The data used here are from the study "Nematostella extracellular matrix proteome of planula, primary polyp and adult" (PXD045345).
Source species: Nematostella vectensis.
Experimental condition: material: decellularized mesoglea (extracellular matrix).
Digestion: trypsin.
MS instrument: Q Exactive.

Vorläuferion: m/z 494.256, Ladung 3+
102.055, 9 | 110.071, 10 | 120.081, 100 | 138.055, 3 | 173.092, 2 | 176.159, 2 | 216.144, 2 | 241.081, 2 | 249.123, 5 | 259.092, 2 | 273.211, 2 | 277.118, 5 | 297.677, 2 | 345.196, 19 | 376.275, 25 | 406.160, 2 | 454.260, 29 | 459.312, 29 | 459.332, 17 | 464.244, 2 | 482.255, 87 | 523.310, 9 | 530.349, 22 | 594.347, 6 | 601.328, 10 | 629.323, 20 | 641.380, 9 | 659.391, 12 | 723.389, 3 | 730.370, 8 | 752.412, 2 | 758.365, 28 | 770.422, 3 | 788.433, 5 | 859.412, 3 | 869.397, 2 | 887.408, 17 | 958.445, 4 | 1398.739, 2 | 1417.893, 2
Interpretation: (+229.16)-DHFEEAM(+15.99)K(+229.16)
Assignment confidence: 99%
Mods: a TMT 6/10/11-plex tag on the N-terminus, oxidation on M7 and a TMT 6/10/11-plex tag on K8 | Chemical formula: C59[13C]8H103N13[15N]2O20S | Theoretical neutral mass: 1479.7434 Da | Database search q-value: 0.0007 | Precursor neutral mass: 1479.746 Da | Residues whose order the peaks leave open: none
Fragment matches:
102.055, 9 immonium E | 110.071, 10 immonium H | 120.081, 100 immonium F | 138.055, 3 ? | 173.092, 2 ? | 176.159, 2 ? | 216.144, 2 ? | 241.081, 2 int EE-H2O | 249.123, 5 int FE-CO | 259.092, 2 int EE | 273.211, 2 ? | 277.118, 5 int FE | 297.677, 2 y3²⁺ | 345.196, 19 b1 | 376.275, 25 y1 | 406.160, 2 int FEE | 454.260, 29 a2 | 459.312, 29 y2-CH4SO | 459.332, 17 ? | 464.244, 2 b2-H2O | 482.255, 87 b2 | 523.310, 9 y2 | 530.349, 22 y3-CH4SO | 594.347, 6 y3 | 601.328, 10 a3 | 629.323, 20 b3 | 641.380, 9 ? | 659.391, 12 y4-CH4SO | 723.389, 3 y4 | 730.370, 8 a4 | 752.412, 2 ? | 758.365, 28 b4 | 770.422, 3 ? | 788.433, 5 y5-CH4SO | 859.412, 3 a5 | 869.397, 2 b5-H2O | 887.408, 17 b5 | 958.445, 4 b6 | 1398.739, 2 ? | 1417.893, 2 ?